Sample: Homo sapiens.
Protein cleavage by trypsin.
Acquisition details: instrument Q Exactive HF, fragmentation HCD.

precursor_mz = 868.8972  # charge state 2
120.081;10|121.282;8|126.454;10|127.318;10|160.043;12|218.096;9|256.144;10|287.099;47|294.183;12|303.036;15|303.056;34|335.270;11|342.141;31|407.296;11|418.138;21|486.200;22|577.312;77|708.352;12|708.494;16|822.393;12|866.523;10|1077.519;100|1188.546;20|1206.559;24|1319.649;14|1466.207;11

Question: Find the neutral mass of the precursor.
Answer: With 1.00728 as the proton mass, (m/z − 1.00728) × 2 = 1735.780 Da.

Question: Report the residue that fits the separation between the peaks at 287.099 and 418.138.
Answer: Observed 131.039, residue mass 131.040, matched to methionine (M).

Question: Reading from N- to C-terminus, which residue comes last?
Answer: K, lysine.

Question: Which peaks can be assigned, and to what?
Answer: 120.081 immonium F | 287.099 b3 | 294.183 y2 | 418.138 b4 | 577.312 y4 | 708.352 y5 | 822.393 y6 | 1077.519 y9 | 1188.546 y10-H2O | 1206.559 y10 | 1319.649 y11

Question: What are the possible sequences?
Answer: GDNMLEPSANMPWFK (very strong)

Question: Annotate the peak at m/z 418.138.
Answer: The peak at m/z 418.138 comes from b4, that is, the first 4 residues (GDNM), charge 1+.

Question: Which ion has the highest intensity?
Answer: m/z 1077.519 is y9: the last 9 residues (PSANMPWFK), charge 1+.